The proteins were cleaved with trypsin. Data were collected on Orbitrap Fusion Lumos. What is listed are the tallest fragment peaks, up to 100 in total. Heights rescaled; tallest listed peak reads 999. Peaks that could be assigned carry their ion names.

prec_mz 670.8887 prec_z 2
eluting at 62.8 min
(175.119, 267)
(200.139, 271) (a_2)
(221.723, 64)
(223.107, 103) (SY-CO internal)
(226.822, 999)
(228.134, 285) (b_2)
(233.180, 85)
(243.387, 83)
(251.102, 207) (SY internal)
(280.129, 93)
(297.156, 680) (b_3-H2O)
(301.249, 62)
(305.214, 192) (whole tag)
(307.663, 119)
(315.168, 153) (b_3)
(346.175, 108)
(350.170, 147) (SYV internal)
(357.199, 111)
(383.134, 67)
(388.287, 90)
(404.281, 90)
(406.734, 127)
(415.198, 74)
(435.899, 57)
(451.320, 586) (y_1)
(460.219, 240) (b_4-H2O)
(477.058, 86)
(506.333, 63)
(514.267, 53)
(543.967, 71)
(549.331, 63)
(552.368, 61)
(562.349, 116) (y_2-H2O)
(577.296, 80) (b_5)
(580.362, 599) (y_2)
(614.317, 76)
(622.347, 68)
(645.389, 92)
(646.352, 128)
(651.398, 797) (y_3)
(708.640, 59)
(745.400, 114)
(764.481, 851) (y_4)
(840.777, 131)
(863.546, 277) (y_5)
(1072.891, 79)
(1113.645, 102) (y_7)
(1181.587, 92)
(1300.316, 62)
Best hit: NLSYVLAEK(+304.21)
Chance of being right: 0.99
Close rivals: none found
Theoretical neutral mass: 1339.7672 Da | Mass error: -3.2 ppm | Cleavages seen: 7 of 8 | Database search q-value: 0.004